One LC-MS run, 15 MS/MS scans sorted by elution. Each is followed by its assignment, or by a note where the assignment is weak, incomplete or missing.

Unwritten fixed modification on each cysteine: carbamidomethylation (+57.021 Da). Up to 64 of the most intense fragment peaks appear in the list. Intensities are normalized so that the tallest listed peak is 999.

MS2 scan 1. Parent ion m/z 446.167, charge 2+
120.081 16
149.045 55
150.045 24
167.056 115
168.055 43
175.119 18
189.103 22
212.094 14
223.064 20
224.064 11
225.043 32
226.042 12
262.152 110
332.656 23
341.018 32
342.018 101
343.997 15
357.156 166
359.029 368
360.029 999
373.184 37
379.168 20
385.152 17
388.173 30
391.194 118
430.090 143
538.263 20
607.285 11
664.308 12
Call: EGS(+79.97)FESR
ID confidence: fairly confident, 90%
Monoisotopic mass: 890.3171 Da; Backbone bonds with an ion: 4 of 6
Peak identities: F immonium at 120.081 | y1 at 175.119 | y2 at 262.152 | y6-98^2+ at 332.656 | y3-18 at 373.184 | y3 at 391.194 | y4 at 538.263 | y5-98 at 607.285 | y6-98 at 664.308

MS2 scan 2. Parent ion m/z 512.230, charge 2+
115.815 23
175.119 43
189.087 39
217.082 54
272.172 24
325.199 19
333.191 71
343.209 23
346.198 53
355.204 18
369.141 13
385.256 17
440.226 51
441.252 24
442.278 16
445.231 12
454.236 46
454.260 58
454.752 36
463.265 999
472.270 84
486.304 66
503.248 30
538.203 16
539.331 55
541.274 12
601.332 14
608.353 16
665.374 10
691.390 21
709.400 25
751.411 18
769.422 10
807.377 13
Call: SETS(+79.97)PVAPR
ID confidence: fairly confident, 85%
Alternative assignments: SET(+79.97)SPVAPR [doubtful, 10%]
Monoisotopic mass: 1022.4434 Da; Backbone bonds with an ion: 6 of 8
Peak identities, assuming the first: y1 at 175.119 | a2 at 189.087 | b2 at 217.082 | y2 at 272.172 | y3-18 at 325.199 | y3 at 343.209 | y7-98^2+ at 355.204 | y4 at 442.278 | y5 at 539.331 | y6-98 at 608.353 | y7-98 at 709.400 | y7 at 807.377

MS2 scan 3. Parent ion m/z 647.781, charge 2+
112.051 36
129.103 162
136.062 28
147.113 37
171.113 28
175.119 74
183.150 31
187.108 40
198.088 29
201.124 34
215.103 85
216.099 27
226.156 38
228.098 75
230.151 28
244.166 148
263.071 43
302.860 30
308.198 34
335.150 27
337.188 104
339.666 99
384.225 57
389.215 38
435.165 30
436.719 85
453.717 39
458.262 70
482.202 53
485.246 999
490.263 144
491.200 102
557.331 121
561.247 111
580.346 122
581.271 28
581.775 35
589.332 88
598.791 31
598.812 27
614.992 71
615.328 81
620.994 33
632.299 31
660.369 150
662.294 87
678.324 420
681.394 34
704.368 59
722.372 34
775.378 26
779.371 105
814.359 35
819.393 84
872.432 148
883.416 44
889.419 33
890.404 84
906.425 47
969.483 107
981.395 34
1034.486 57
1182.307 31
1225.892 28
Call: SS(+79.97)APPITPECR
ID confidence: tentative, 55%
Alternative assignments: S(+79.97)SAPPITPECR [tentative, 45%]
Peak identities, assuming the first: y1 at 175.119 | b3-98 at 228.098 | int(PPI) at 308.198 | y2 at 335.150 | y7^2+ at 436.719 | y8^2+ at 485.246 | y4 at 561.247 | parent-98^2+ at 598.791 | y5 at 662.294 | y6 at 775.378 | y7 at 872.432 | y8 at 969.483

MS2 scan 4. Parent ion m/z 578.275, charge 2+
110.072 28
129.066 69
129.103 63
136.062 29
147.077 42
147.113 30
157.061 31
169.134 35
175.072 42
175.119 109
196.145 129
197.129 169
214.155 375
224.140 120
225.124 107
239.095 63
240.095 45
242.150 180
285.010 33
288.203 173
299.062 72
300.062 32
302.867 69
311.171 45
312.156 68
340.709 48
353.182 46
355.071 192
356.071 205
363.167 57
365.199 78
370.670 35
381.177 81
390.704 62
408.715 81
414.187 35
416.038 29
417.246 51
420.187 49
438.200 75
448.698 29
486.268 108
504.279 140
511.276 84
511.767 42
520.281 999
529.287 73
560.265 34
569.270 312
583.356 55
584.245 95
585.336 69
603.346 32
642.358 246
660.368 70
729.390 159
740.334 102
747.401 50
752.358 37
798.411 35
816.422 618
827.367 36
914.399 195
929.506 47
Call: QLSSGVS(+79.97)EIR
ID confidence: fairly confident, 95%
Monoisotopic mass: 1154.5333 Da; Backbone bonds with an ion: 7 of 9
Peak identities: int(SS-28) at 147.077 | int(SS-18) at 157.061 | int(SS) at 175.072 | y1 at 175.119 | a2 at 214.155 | b2-18 at 224.140 | b2-17 at 225.124 | b2 at 242.150 | y2 at 288.203 | b3-18 at 311.171 | b3-17 at 312.156 | y7-98^2+ at 365.199 | y6^2+ at 370.670 | y8-98^2+ at 408.715 | y7^2+ at 414.187 | y3 at 417.246 | y8-18^2+ at 448.698 | y4-98 at 486.268 | parent-98^2+ at 529.287 | parent-18^2+ at 569.270 | y4 at 584.245 | y5-98 at 585.336 | y6-98 at 642.358 | y7-98 at 729.390 | y6 at 740.334 | y8-98 at 816.422 | y7 at 827.367 | y8 at 914.399 | y9-98 at 929.506

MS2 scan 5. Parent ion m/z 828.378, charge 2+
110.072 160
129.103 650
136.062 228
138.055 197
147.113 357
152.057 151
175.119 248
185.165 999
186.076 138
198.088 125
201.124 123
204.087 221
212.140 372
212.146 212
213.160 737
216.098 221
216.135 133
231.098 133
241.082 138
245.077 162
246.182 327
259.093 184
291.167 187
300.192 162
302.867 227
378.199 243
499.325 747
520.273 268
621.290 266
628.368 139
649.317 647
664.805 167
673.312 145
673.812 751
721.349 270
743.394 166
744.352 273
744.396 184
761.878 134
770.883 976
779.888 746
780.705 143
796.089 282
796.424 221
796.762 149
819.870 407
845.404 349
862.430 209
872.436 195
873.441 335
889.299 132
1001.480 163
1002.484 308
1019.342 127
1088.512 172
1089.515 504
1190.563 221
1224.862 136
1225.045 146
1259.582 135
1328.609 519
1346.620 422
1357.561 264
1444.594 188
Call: VLSS(+79.97)TSEEDEPGVVK
ID confidence: leaning, 80%
Alternative assignments: VLSST(+79.97)SEEDEPGVVK [doubtful, 15%]
Peak identities, assuming the first: y1-18 at 129.103 | y1 at 147.113 | a2 at 185.165 | b2 at 213.160 | y2 at 246.182 | b3 at 300.192 | y5 at 499.325 | y6 at 628.368 | y13-98^2+ at 673.312 | y7 at 743.394 | parent-17^2+ at 819.870 | y8 at 872.436 | y9 at 1001.480 | y10 at 1088.512

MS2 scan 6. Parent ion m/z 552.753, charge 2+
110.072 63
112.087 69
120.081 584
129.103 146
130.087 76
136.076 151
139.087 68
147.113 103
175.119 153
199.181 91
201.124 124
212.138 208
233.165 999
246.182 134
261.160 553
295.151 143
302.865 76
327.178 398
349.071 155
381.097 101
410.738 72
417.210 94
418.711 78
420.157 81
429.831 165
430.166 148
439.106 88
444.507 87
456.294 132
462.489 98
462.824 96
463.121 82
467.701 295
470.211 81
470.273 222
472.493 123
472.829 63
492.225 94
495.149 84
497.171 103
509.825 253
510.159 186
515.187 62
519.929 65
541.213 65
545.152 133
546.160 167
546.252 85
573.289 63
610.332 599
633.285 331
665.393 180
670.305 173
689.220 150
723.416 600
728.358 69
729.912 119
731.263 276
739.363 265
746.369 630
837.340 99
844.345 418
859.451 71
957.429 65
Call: FLLSES(+79.97)GSGK
ID confidence: tentative, 55%
Alternative assignments: FLLSESGS(+79.97)GK [tentative, 40%]
Peak identities, assuming the first: F immonium at 120.081 | y1-18 at 129.103 | y1-17 at 130.087 | y1 at 147.113 | a2 at 233.165 | b2 at 261.160 | y5-98 at 417.210 | y9-18^2+ at 470.211 | y5 at 515.187 | y6-98 at 546.252 | y7-98 at 633.285 | y7 at 731.263 | y8-98 at 746.369 | y8 at 844.345 | y9-98 at 859.451 | y9 at 957.429

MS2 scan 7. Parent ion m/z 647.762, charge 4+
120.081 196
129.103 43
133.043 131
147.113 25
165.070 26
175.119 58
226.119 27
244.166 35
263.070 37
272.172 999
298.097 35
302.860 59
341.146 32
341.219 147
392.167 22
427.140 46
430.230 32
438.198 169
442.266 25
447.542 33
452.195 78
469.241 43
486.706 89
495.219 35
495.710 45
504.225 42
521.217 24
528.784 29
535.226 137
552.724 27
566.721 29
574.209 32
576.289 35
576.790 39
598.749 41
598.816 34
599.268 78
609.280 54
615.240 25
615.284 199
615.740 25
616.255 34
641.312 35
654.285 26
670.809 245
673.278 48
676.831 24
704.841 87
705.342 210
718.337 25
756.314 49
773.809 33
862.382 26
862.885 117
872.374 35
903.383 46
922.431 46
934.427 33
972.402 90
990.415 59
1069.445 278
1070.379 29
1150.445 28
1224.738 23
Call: CHEFVT(+79.97)FSCPGADKGPDTDDPR
ID confidence: confident, 98%
Monoisotopic mass: 2587.0145 Da; Backbone bonds with an ion: 8 of 21
Peak identities: F immonium at 120.081 | a1 at 133.043 | y1 at 175.119 | int(PGA) at 226.119 | y2 at 272.172 | b2 at 298.097 | int(PGAD) at 341.146 | b3 at 427.140 | y13^3+ at 447.542 | b7-98^2+ at 452.195 | int(PGADK) at 469.241 | b8-98^2+ at 495.710 | b4 at 574.209 | y13^2+ at 670.809 | b5 at 673.278 | b6-98 at 756.314 | y8 at 872.374 | b7-98 at 903.383 | b8-98 at 990.415 | b8-18 at 1070.379 | b9-98 at 1150.445

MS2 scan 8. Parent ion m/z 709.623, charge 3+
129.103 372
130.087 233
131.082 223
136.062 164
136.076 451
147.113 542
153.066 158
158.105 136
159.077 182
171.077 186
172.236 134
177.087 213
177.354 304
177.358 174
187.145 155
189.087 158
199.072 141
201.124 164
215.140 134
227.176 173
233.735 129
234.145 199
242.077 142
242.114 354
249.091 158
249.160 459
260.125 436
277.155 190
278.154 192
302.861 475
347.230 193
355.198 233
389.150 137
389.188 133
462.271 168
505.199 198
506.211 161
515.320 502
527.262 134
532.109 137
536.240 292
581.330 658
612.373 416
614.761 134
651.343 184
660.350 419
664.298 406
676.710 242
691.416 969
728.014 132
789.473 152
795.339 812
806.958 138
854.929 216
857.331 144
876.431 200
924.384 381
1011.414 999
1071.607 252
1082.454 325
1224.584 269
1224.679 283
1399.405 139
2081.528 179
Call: SATLSS(+79.97)TESTASEMQEEMK
ID confidence: tentative, 45%
Alternative assignments: SATLS(+79.97)STESTASEMQEEMK [doubtful, 30%]; SATLSST(+79.97)ESTASEMQEEMK [doubtful, 20%]
Peak identities, assuming the first: y1-18 at 129.103 | y1-17 at 130.087 | a2 at 131.082 | y1 at 147.113 | b2 at 159.077 | b3-18 at 242.114 | b3 at 260.125 | y2 at 278.154 | b4-18 at 355.198 | int(EMQ) at 389.150 | y3-18 at 389.188 | y8^2+ at 506.211 | y4 at 536.240 | y5 at 664.298 | y6 at 795.339 | b8 at 857.331 | y7 at 924.384 | y8 at 1011.414 | y9 at 1082.454

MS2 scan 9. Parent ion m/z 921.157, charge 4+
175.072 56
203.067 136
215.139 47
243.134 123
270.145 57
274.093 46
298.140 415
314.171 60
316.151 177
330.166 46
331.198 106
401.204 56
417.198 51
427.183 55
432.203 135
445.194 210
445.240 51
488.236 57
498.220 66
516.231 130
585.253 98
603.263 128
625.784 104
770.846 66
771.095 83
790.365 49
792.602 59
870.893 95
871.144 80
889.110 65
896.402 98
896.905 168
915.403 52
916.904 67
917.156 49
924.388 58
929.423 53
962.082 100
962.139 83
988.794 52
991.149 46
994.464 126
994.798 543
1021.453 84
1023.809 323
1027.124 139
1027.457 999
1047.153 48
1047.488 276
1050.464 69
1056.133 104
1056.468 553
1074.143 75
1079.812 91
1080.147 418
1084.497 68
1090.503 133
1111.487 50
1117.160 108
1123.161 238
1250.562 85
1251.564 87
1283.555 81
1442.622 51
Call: DSLEASPVLEDNSSHKT(+79.97)PDSLEPSPLKES(+79.97)PCR
ID confidence: doubtful, 35%
Alternative assignments: DSLEASPVLEDNSS(+79.97)HKTPDSLEPSPLKES(+79.97)PCR [doubtful, 15%]; DSLEASPVLEDNS(+79.97)SHKTPDSLEPSPLKES(+79.97)PCR [doubtful, 15%]; DSLEASPVLEDNSSHKT(+79.97)PDSLEPS(+79.97)PLKESPCR [doubtful, 10%]
Peak identities, assuming the first: a2 at 175.072 | b2 at 203.067 | b3-18 at 298.140 | int(LEA) at 314.171 | b3 at 316.151 | int(SLE) at 330.166 | int(SLEA) at 401.204 | a4 at 417.198 | b4-18 at 427.183 | y3 at 432.203 | b4 at 445.194 | a5 at 488.236 | b5-18 at 498.220 | b5 at 516.231 | b6-18 at 585.253 | b6 at 603.263 | y10^2+ at 625.784 | y13^2+ at 790.365 | y15^2+ at 896.402 | y15^2+ isotope at 896.905 | parent-17^4+ at 916.904 | parent-17^4+ isotope at 917.156 | y26^3+ at 1027.124 | y27^3+ at 1056.133 | y28^3+ at 1079.812 | y10 at 1250.562 | y10 isotope at 1251.564

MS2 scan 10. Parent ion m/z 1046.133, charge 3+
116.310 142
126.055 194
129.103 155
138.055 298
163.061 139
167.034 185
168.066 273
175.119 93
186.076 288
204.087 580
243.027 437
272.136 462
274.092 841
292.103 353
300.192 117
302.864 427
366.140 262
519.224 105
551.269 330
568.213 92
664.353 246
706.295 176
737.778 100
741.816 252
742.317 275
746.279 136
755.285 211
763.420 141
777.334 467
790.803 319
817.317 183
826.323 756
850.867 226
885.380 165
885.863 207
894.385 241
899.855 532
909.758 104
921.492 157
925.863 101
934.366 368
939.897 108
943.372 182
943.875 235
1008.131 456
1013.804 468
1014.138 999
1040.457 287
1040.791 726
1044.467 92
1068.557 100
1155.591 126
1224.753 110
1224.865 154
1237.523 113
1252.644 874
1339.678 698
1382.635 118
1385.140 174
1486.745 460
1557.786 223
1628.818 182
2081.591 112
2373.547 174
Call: RNGS(+79.97)ETHTGNTGSEAAFSPSFSAVISTSEK
ID confidence: doubtful, 25%
Alternative assignments: RNGSET(+79.97)HTGNTGSEAAFSPSFSAVISTSEK [doubtful, 20%]; RNGSETHTGNTGS(+79.97)EAAFSPSFSAVISTSEK [doubtful, 15%]; RNGSETHT(+79.97)GNTGSEAAFSPSFSAVISTSEK [doubtful, 15%]
Peak identities, assuming the first: y1-18 at 129.103 | int(VIS) at 300.192 | y5 at 551.269 | y6 at 664.353 | b14-17^2+ at 746.279 | y7 at 763.420 | b16-17^2+ at 817.317 | y9 at 921.492 | b18-17^2+ at 934.366 | parent-17^3+ at 1040.457 | parent-17^3+ isotope at 1040.791 | y10 at 1068.557 | y11 at 1155.591 | y12 at 1252.644 | y13 at 1339.678 | y14 at 1486.745 | y15 at 1557.786 | y16 at 1628.818

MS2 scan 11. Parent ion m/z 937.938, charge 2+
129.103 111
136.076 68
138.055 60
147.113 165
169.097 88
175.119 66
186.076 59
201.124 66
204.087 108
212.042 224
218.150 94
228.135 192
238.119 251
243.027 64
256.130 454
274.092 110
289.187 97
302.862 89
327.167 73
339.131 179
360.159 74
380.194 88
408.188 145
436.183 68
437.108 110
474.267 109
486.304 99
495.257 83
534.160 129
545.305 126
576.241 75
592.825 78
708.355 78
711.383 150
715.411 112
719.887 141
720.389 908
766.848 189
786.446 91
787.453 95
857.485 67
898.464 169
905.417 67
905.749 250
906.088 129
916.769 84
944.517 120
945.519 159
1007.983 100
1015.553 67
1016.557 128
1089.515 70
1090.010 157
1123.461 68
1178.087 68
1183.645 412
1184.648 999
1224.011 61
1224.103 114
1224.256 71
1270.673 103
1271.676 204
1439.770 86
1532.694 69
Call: (-17.03)-QSS(+79.97)APASPAASAAGLAGQAAK
ID confidence: tentative, 60%
Alternative assignments: (-17.03)-QS(+79.97)SAPASPAASAAGLAGQAAK [tentative, 40%]
Peak identities, assuming the first: y1-18 at 129.103 | y1 at 147.113 | y2-17 at 201.124 | y2 at 218.150 | int(PAS-18) at 238.119 | int(PAS) at 256.130 | y3 at 289.187 | int(APAS) at 327.167 | b4-98 at 339.131 | b5-98 at 436.183 | b4 at 437.108 | y5 at 474.267 | int(PASPAA) at 495.257 | b5 at 534.160 | y6 at 545.305 | y8 at 715.411 | y17^2+ at 719.887 | y9 at 786.446 | y10 at 857.485 | y11 at 944.517 | y12 at 1015.553 | y14 at 1183.645 | y15 at 1270.673

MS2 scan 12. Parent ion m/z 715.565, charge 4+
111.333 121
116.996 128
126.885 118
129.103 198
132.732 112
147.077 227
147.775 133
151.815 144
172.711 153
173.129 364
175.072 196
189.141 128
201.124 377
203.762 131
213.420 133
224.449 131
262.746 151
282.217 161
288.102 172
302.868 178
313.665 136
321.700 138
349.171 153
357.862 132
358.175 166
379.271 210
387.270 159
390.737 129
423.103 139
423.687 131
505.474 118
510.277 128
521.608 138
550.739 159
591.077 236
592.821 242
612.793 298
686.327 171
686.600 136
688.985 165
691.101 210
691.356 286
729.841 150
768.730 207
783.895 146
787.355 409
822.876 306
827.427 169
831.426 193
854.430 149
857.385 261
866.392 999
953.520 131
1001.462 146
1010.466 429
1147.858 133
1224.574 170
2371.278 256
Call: SSMASS(+79.97)PISSISADSFYADIDHHTPR
ID confidence: tentative, 60%
Alternative assignments: SSMASSPIS(+79.97)SISADSFYADIDHHTPR [doubtful, 10%]; SSMAS(+79.97)SPISSISADSFYADIDHHTPR [doubtful, 10%]; SSMASSPISS(+79.97)ISADSFYADIDHHTPR [doubtful, 5%]
Peak identities, assuming the first: a2 at 147.077 | b2 at 175.072 | b3-18 at 288.102 | y4 at 510.277 | y10^2+ at 612.793 | y11^2+ at 686.327 | y12^2+ at 729.841 | y13^2+ at 787.355 | y14^2+ at 822.876 | y15-18^2+ at 857.385 | y15^2+ at 866.392 | y18-17^2+ at 1001.462 | y10 at 1224.574

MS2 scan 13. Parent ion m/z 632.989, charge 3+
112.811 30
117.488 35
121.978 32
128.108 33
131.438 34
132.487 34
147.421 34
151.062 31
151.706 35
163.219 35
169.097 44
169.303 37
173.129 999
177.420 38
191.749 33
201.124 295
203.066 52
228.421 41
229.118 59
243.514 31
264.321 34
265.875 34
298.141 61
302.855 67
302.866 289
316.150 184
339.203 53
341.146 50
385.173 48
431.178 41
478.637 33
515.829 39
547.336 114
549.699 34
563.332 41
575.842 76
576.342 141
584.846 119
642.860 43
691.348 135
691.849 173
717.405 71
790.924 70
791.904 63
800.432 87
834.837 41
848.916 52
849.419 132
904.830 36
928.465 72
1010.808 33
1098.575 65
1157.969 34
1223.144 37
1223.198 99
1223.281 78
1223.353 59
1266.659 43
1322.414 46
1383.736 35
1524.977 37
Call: SLDSLDPAGLLTS(+79.97)PKFR
ID confidence: fairly confident, 85%
Alternative assignments: SLDSLDPAGLLT(+79.97)SPKFR [doubtful, 10%]
Monoisotopic mass: 1895.9394 Da; Backbone bonds with an ion: 7 of 16
Peak identities, assuming the first: int(PA) at 169.097 | a2 at 173.129 | b2 at 201.124 | int(DS) at 203.066 | int(LD) at 229.118 | b3-18 at 298.141 | b3 at 316.150 | int(PAGL) at 339.203 | int(DPAG) at 341.146 | b4-18 at 385.173 | int(DSLD) at 431.178 | y4 at 547.336 | y11-98^2+ at 584.846 | y12^2+ at 691.348 | y12^2+ isotope at 691.849 | y6-98 at 717.405 | y15^2+ at 848.916 | y7 at 928.465 | y9 at 1098.575 | y11 at 1266.659

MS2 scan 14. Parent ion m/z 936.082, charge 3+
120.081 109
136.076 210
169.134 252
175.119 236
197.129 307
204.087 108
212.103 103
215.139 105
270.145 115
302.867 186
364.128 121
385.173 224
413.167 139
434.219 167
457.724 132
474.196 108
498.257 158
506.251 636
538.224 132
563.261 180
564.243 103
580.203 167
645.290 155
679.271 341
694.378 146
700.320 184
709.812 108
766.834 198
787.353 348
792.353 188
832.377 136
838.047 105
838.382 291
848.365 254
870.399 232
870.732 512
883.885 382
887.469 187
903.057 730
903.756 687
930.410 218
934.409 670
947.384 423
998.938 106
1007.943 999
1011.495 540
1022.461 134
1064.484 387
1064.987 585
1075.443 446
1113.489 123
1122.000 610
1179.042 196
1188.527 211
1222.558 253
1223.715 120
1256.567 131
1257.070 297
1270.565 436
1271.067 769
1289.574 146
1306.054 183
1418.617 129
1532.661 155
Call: VPS(+79.97)SLDIFTAYNETLQCSHECVR
ID confidence: leaning, 80%
Alternative assignments: VPSS(+79.97)LDIFTAYNETLQCSHECVR [doubtful, 15%]
Peak identities, assuming the first: F immonium at 120.081 | Y immonium at 136.076 | a2 at 169.134 | y1 at 175.119 | b2 at 197.129 | int(TL) at 215.139 | b3 at 364.128 | y6-18^2+ at 385.173 | y3 at 434.219 | y7^2+ at 474.196 | y8^2+ at 538.224 | y4 at 563.261 | b5 at 564.243 | int(PS(+79.97)SLD) at 580.203 | y10^2+ at 645.290 | b6 at 679.271 | b7-98 at 694.378 | y5 at 700.320 | y11^2+ at 709.812 | y12^2+ at 766.834 | y6 at 787.353 | b7 at 792.353 | y13^2+ at 848.365 | y14^2+ at 883.885 | y22^3+ at 903.057 | parent-17^3+ at 930.410 | y15^2+ at 934.409 | y7 at 947.384 | y16-18^2+ at 998.938 | y16^2+ at 1007.943 | b9-18 at 1022.461 | y17^2+ at 1064.484 | y17^2+ isotope at 1064.987 | y8 at 1075.443 | b19-18^2+ at 1113.489 | y18^2+ at 1122.000 | y9 at 1188.527 | b11-18 at 1256.567 | y10 at 1289.574 | y11 at 1418.617 | y12 at 1532.661

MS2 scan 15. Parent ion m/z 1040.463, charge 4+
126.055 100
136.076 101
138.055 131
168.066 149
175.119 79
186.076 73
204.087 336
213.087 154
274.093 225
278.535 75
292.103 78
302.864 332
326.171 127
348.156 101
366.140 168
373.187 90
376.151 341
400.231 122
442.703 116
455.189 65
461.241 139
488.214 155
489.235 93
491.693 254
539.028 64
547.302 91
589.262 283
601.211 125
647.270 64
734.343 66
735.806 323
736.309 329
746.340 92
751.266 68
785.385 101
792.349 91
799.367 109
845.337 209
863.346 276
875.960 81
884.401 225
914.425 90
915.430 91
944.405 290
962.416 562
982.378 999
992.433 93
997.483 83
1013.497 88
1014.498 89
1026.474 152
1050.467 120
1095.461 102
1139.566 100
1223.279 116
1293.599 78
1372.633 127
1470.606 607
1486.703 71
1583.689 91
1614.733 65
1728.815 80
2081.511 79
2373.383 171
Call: SESGEEMLVPFQDTPVEVEQNTELPDYLPEDES(+79.97)PTK
ID confidence: tentative, 50%
Alternative assignments: SESGEEMLVPFQDTPVEVEQNTELPDYLPEDESPT(+79.97)K [doubtful, 10%]
Peak identities, assuming the first: Y immonium at 136.076 | int(PD) at 213.087 | int(PVE) at 326.171 | int(PFQ) at 373.187 | int(PDY) at 376.151 | y8-98^2+ at 442.703 | int(PFQD) at 488.214 | int(LPDY) at 489.235 | y8^2+ at 491.693 | int(PFQDT) at 589.262 | b6-18 at 601.211 | y12^2+ at 735.806 | y12^2+ isotope at 736.309 | y13^2+ at 792.349 | b8-18 at 845.337 | b8 at 863.346 | y8-98 at 884.401 | y16-98^2+ at 915.430 | b9-18 at 944.405 | b9 at 962.416 | y8 at 982.378 | y9-98 at 997.483 | y9 at 1095.461 | y12-98 at 1372.633 | y12 at 1470.606 | y13 at 1583.689

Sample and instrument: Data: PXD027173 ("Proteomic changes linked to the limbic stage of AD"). The origin of the sample is Homo sapiens. The sample: material: brain tissue, entorhinal cortex; clinical group: Alzheimer's disease (Braak stage III-IV); extract: Fe(III)-IMAC phosphopeptide enrichment. Proteolysis was carried out with trypsin. Fragmentation was carried out by HCD, with Q Exactive HF as the instrument.